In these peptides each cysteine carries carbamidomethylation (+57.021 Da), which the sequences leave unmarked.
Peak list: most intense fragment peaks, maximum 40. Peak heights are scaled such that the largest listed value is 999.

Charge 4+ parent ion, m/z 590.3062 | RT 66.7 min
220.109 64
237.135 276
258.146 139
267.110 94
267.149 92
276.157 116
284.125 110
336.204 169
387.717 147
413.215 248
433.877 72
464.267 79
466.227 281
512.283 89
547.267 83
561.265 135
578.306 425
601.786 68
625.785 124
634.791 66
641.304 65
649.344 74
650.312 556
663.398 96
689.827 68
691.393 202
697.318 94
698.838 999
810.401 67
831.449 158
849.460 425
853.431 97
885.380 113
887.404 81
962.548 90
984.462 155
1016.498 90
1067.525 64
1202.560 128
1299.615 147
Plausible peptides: {"VHVQGGITGLPPGEYGFHVHEK": "99%"}
Mods: none; Theoretical neutral mass: 2357.1917 Da; Intensity explained: 83%; Precursor neutral mass: 2357.196 Da
Annotated peaks: 698.84 y12++, 650.31 y11++, 849.46 b9, 578.31 b6, 466.23 y12+++, 237.14 b2, 413.22 y3, 691.39 b7, 336.20 b3, 831.45 b9-H2O, 1299.62 y11, 387.72 b8-H2O++, 258.15 y2-H2O, 1202.56 y10, 276.16 y2, 284.13 int(PGE), 853.43 y7, 663.40 a7, 267.11 int(HE), 1016.50 y8, 962.55 b10, 512.28 y4, 464.27 b4, 649.34 y5, 433.88 y11+++, 601.79 y10++, 689.83 y12-H2O++, 641.30 y11-H2O++

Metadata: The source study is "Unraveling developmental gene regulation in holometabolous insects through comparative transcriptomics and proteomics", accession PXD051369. Sample origin: Bombyx mori. The sample: material: whole animal; time: pupa, day 3 post-pupation; stage: pupa. Cleavage enzyme: trypsin. Spectra from Orbitrap Exploris 480, fragmentation method HCD.